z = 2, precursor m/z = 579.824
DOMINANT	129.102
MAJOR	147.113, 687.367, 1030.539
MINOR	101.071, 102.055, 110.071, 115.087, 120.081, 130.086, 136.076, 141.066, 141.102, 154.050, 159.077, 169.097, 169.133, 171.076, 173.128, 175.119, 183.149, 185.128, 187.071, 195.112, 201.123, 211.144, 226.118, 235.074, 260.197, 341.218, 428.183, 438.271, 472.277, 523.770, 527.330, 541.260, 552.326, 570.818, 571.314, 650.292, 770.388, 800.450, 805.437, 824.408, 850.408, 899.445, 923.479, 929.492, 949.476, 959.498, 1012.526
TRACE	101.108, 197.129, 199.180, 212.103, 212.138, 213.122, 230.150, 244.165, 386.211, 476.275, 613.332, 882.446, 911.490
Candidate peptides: {"KTELPNSELK": "very high"}
Molecular formula: C50H87N13O18
Cleavages seen: 7 of 9
Taxon: Vibrio cholerae
Residues the ladder does not order: P5-N6, S7-E8
Peak labels: 101.11 a1, 102.06 imm(E), 129.10 y1-H2O, 130.09 y1-NH3, 147.11 y1, 212.14 b2-H2O, 213.12 b2-NH3, 230.15 b2, 260.20 y2, 472.28 b4, 476.28 y4, 541.26 PNSEL internal, 570.82 precursor-H2O++, 571.31 precursor-H2O++ iso1, 687.37 y6, 800.45 y7, 899.45 b8, 911.49 y8-H2O, 929.49 y8, 1012.53 b9, 1030.54 y9

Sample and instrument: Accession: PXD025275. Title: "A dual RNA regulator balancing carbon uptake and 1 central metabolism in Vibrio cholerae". The specimen is from Vibrio cholerae O1 biovar El Tor str. N16961. Anti-FLAG co-immunoprecipitation from mid-log LB cultures; SP3 cleanup, reduction, alkylation, trypsin digestion; nanoLC on Acclaim PepMap C18 (50 cm) coupled to Q Exactive Plus; Proteome Discoverer SequestHT search. Experimental condition: material: cell lysate immunoprecipitate; genotype: wild type with empty vector control; treatment: anti-FLAG pull-down; medium: LB; time: mid-log phase. The digest was prepared with trypsin. Precursors were fragmented using HCD; instrument: Q Exactive Plus.